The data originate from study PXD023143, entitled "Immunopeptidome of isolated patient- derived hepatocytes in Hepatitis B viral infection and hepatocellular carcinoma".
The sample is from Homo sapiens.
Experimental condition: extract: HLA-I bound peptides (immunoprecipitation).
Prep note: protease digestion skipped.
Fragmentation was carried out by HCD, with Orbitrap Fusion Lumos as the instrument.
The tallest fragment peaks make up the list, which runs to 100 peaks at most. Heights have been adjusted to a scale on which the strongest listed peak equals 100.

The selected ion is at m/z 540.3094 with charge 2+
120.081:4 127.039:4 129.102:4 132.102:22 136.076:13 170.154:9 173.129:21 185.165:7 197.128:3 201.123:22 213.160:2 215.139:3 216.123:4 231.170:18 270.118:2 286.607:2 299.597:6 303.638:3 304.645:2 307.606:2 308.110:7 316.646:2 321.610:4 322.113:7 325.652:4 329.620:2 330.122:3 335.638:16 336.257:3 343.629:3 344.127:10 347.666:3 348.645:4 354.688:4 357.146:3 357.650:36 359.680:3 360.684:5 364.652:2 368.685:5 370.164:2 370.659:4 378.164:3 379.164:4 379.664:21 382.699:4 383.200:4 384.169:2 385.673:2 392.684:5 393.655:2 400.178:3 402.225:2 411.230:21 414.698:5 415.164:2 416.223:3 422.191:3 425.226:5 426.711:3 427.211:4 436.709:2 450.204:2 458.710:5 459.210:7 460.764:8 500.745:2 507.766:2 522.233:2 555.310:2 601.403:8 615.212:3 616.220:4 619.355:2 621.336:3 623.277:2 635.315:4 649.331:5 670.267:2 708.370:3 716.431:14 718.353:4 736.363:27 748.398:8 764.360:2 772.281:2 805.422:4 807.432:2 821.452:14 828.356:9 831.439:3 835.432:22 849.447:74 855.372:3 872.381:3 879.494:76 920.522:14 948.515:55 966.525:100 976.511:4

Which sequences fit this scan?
{"ISYDRTLVI": 0.99}

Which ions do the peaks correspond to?
132.102 is y1 +I, 231.170 is y2 +V, 601.403 is y5 +RTL, 716.431 is y6 +D, 879.494 is y7 +Y, 966.525 is y8 +S, 201.123 is b2 +IS, 635.315 is b5 +YDR, 736.363 is b6 +T, 368.685 is b6++, 849.447 is b7 +L, 425.226 is b7++, 948.515 is b8 +V, 213.160 is y2-H2O, 718.353 is b6-H2O, 359.680 is b6-H2O++, 831.439 is b7-H2O, 416.223 is b7-H2O++, 173.129 is a2, 708.370 is a6, 821.452 is a7, 920.522 is a8, 197.128 is int(TL-H2O), 215.139 is int(TL), 522.233 is int(SYDR), 136.076 is imm. Y

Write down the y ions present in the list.
y1, y2, y5, y6, y7 and y8.

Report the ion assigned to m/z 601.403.
That peak, m/z 601.403, is y5: the last 5 residues (RTLVI), charge 1+.

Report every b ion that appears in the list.
b2, b5, b6, b7 and b8.